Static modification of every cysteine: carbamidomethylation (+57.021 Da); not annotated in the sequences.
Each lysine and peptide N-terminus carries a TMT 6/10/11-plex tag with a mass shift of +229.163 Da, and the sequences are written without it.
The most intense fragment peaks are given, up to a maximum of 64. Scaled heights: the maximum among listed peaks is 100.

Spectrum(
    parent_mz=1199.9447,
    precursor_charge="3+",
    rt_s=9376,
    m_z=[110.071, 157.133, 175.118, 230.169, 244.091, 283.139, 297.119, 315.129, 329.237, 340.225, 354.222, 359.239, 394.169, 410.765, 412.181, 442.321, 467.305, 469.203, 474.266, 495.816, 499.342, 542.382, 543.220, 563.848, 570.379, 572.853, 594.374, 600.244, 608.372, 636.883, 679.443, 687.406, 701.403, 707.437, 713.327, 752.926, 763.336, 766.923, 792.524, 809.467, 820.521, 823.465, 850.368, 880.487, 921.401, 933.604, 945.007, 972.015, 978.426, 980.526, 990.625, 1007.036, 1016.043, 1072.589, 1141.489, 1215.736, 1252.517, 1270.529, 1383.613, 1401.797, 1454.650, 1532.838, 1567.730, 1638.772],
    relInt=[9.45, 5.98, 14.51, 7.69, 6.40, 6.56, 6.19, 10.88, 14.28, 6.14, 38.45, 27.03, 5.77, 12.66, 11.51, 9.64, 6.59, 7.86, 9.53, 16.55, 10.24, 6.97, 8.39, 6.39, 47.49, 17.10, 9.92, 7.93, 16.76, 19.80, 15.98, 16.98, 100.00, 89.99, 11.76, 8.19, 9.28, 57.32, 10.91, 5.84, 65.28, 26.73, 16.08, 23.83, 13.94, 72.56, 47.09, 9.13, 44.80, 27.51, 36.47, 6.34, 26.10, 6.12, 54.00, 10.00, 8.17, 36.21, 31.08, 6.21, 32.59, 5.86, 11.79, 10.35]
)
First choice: VLGAHILGPGAGEMINEAALALEYGASCEDIAR, almost certain
PTMs: only the fixed ones
Formula: C153[13C]4H254N41[15N]O50S2
Monoisotopic mass: 3596.8170 Da
Precursor error: -1.3 ppm
Bond coverage: 29 of 32
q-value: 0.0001
Source protein: Dihydrolipoyl dehydrogenase (DLD, A0ABI7X6D9)
Residues whose order the peaks leave open: P9-G10, C28-E29, I31-A32
Fragment assignments:
- 110.071: immonium H
- 175.118: y1+
- 230.169: tag ion
- 244.091: int NE
- 283.139: int GPGA
- 297.119: int NEA-H2O
- 315.129: int NEA
- 329.237: b1+
- 354.222: b5++
- 359.239: y3+
- 410.765: b6++
- 412.181: int PGAGE
- 442.321: b2+
- 467.305: b7++
- 474.266: y4+
- 495.816: b8++
- 499.342: b3+
- 542.382: a4+
- 543.220: int PGAGEM
- 563.848: b10-H2O++
- 570.379: b4+
- 572.853: b10++
- 608.372: b11++
- 636.883: b12++
- 679.443: a5+
- 701.403: b13++
- 707.437: b5+
- 763.336: y6+
- 766.923: b14++
- 792.524: a6+
- 820.521: b6+
- 823.465: b15++
- 850.368: y7+
- 880.487: b16++
- 921.401: y8+
- 933.604: b7+
- 945.007: b17++
- 972.015: b18-NH3++
- 978.426: y9+
- 980.526: b18++
- 990.625: b8+
- 1007.036: b19-H2O++
- 1016.043: b19++
- 1072.589: b20++
- 1141.489: y10+
- 1215.736: b11+
- 1252.517: y11-H2O+
- 1270.529: y11+
- 1383.613: y12+
- 1401.797: b13+
- 1454.650: y13+
- 1532.838: b14+
- 1567.730: y14+
- 1638.772: y15+

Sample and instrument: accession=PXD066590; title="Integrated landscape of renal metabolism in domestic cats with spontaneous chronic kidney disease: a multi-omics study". Sampled organism(s): Felis catus. Experimental condition: material: kidney cortex. The protease here was trypsin. The instrument used was Orbitrap Fusion Lumos.